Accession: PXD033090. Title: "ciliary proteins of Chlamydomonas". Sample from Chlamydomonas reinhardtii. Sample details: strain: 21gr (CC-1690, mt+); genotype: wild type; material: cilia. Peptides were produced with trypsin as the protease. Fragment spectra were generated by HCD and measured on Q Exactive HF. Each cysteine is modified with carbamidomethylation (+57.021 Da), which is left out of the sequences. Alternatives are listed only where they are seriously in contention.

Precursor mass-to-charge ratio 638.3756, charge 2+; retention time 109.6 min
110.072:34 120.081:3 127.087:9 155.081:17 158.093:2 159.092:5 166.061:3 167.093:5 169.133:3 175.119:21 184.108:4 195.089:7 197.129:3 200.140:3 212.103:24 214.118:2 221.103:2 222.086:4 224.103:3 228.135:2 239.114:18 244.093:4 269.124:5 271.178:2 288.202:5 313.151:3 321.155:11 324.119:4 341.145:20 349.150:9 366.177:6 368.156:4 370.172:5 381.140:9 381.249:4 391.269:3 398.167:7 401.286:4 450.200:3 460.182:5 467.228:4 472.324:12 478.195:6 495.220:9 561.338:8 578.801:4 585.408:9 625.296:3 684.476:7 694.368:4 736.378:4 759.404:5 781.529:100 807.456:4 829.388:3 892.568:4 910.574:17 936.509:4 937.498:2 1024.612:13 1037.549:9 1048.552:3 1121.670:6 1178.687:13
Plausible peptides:
1. PGPNEPVIAILR (almost certain, 99%)
Modifications: none
Elemental formula: C58H98N16O16
Precursor mass error: +1.5 ppm
Share of listed intensity explained: 67%
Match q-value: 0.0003
Observed mass: 1274.737 Da
Peaks accounted for: 127.087 (a2); 155.081 (b2); 158.093 (y1-NH3); 169.133 (internal-PV-CO); 175.119 (y1); 184.108 (internal-PN-CO); 197.129 (internal-PV); 212.103 (internal-PN); 244.093 (internal-NE); 269.124 (internal-GPN); 271.178 (y2-NH3); 288.202 (y2); 341.145 (internal-PNE); 349.150 (b4-NH3); 366.177 (b4); 381.249 (internal-PVIA); 391.269 (y7++); 398.167 (internal-GPNE); 401.286 (y3); 467.228 (a5); 472.324 (y4); 478.195 (b5-NH3); 495.220 (b5); 561.338 (y10++); 585.408 (y5); 684.476 (y6); 781.529 (y7); 892.568 (y8-H2O); 910.574 (y8); 1024.612 (y9); 1121.670 (y10); 1178.687 (y11)